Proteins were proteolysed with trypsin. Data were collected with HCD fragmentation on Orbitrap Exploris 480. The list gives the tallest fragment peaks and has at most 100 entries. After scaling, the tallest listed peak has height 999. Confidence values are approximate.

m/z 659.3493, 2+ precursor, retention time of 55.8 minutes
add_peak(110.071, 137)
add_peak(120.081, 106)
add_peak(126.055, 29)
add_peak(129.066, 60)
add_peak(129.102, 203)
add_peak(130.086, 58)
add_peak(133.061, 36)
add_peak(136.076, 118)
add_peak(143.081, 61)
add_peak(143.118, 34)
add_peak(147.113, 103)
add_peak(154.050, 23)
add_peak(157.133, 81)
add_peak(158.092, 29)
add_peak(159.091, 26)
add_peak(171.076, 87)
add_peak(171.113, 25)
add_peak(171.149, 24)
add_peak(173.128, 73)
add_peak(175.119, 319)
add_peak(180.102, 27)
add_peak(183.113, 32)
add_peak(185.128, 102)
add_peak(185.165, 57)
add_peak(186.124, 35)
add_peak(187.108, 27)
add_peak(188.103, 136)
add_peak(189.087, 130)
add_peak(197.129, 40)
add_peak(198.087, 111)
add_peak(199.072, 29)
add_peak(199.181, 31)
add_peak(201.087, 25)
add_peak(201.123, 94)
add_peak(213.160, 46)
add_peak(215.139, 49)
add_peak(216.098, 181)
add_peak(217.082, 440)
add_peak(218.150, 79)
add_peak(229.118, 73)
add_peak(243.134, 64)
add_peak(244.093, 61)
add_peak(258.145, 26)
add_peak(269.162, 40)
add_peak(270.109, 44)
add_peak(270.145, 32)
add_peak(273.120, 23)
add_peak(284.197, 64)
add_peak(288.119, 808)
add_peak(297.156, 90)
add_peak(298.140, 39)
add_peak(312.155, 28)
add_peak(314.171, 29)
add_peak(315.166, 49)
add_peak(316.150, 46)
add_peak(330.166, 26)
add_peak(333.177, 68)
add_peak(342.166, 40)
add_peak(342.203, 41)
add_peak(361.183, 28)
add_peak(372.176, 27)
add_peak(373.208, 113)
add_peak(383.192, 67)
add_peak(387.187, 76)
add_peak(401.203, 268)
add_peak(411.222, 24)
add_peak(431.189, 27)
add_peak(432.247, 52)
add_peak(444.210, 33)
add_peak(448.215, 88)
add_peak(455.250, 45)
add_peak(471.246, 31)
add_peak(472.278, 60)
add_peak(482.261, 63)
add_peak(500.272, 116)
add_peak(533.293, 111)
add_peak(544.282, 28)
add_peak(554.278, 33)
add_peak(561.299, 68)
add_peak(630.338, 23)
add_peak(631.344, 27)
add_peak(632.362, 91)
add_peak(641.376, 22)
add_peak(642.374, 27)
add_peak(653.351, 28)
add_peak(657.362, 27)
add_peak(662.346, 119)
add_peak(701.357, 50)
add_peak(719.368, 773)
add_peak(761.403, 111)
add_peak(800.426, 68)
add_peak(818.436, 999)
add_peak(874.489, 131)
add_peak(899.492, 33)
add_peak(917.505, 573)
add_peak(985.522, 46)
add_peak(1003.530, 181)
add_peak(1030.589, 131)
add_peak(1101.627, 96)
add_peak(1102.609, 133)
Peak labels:
m/z 147.11: y1
m/z 218.15: y2
m/z 333.18: y3
m/z 432.25: y4
m/z 533.29: y5
m/z 632.36: y6
m/z 761.40: y7
m/z 874.49: y8
m/z 1003.53: y9
m/z 1102.61: y10
m/z 216.10: b2
m/z 315.17: b3
m/z 444.21: b4
m/z 985.52: b9
m/z 129.10: y1-H2O
m/z 130.09: y1-NH3
m/z 201.12: y2-NH3
m/z 316.15: y3-NH3
m/z 198.09: b2-H2O
m/z 199.07: b2-NH3
m/z 297.16: b3-H2O
m/z 298.14: b3-NH3
m/z 188.10: a2
Peptide call: NTVELEVTVDAK (almost certain, 99%)
Molecular formula: C56H96N14O22
Monoisotopic mass: 1316.6824 Da
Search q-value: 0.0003
Measured neutral mass: 1316.684 Da
Probable co-eluting peptide: SEALVVGTISADR [z=2] - y1 175.12, b2 217.08, b3 288.12, y3 361.18, b4 401.20, y4 448.22, b5 500.27, y5 561.30, y6 662.35, y7 719.37, y8 818.44, y9 917.51, y10 1030.59, y11 1101.63